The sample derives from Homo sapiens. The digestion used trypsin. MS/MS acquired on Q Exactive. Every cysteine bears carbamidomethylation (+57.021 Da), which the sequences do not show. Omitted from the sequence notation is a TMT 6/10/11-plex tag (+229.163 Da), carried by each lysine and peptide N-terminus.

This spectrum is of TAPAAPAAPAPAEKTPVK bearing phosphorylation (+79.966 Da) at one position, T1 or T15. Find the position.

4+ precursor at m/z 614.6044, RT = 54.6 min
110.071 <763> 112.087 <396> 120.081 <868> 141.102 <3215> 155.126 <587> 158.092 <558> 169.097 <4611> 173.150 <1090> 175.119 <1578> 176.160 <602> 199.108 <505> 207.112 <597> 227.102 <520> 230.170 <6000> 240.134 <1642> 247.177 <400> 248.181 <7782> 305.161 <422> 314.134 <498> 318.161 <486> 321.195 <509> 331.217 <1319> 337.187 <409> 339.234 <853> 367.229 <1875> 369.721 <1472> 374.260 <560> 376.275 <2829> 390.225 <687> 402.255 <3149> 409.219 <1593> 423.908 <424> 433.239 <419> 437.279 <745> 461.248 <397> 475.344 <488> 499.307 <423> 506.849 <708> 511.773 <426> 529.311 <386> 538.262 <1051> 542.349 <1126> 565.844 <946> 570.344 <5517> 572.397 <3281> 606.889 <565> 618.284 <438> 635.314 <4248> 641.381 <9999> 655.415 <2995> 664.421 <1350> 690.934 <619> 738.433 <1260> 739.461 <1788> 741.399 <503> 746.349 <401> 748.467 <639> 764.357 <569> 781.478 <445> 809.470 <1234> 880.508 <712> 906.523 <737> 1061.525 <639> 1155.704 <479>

Localization to T15 is in line with b2 at 402.255, b4 at 570.344 and b5 at 641.381; localization to T1 is not. With the modification at T15, the peptide reads TAPAAPAAPAPAEKT(ph)PVK.

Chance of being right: 99%
Ions assigned: whole tag (230.170) | internal APA (240.134) | b1 (331.217) | internal PAAP (337.187) | a2 (374.260) | y1 (376.275) | b2 (402.255) | y2 (475.344) | b3 (499.307) | y5-H3PO4(2+) (506.849) | a4 (542.349) | b4 (570.344) | y3 (572.397) | y7-H3PO4(2+) (606.889) | b5 (641.381) | y8-H3PO4(2+) (655.415) | y9-H3PO4(2+) (690.934) | b6 (738.433) | y10-H3PO4(2+) (739.461) | a7 (781.478) | b7 (809.470) | b8 (880.508)